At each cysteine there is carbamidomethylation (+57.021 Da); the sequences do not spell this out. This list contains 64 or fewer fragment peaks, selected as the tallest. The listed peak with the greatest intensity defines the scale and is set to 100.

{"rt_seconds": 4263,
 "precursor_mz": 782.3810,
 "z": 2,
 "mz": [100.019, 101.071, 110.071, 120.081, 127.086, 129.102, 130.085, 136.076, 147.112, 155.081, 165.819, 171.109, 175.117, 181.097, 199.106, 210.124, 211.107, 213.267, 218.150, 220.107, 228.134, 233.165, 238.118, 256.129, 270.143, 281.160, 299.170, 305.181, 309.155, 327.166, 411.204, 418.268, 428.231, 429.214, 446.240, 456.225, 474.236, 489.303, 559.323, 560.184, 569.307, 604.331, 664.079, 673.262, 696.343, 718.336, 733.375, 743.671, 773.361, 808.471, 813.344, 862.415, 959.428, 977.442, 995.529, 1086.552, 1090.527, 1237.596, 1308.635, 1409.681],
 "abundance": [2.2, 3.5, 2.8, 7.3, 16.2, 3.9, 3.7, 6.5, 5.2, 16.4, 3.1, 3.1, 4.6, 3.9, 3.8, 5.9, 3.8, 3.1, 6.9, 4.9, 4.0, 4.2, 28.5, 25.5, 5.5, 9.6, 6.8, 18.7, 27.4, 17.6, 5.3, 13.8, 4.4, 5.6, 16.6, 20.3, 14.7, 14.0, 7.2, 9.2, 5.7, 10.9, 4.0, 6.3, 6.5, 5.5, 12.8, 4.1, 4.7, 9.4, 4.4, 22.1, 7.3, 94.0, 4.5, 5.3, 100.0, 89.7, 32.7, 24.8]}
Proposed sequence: GPTAFIDEEDALSAK, probability 99%
Formula: C68H106N16O26; Mass error: +0.7 ppm; Share of listed intensity explained: 83%; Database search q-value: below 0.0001; Source protein: Zinc finger, zz type domain-containing protein (TGME49_219150, S8EQV9); Protein positions: 306-320; Protein's organism: Toxoplasma gondii; Neutral mass: 1562.747 Da
Matched peaks: 120.081 imm. F, 127.086 a2, 129.102 y1-18, 130.085 y1-17, 147.112 y1, 155.081 b2, 181.097 internal-PT-18, 199.106 internal-PT, 218.150 y2, 228.134 a3, 238.118 b3-18, 256.129 b3, 270.143 internal-PTA, 299.170 a4, 305.181 y3, 309.155 b4-18, 327.166 b4, 418.268 y4, 446.240 a5, 456.225 b5-18, 474.236 b5, 489.303 y5, 569.307 b6-18, 604.331 y6, 696.343 y13-18^2, 733.375 y7, 862.415 y8, 959.428 y9-18, 977.442 y9, 1090.527 y10, 1237.596 y11, 1308.635 y12, 1409.681 y13

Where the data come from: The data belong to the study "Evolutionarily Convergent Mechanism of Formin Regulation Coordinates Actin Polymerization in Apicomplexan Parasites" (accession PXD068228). Sample species: Toxoplasma gondii ME49. Sample conditions: strain: ME49; extract: in-gel tryptic digest. Proteolysis: trypsin. Instrument | Orbitrap Eclipse.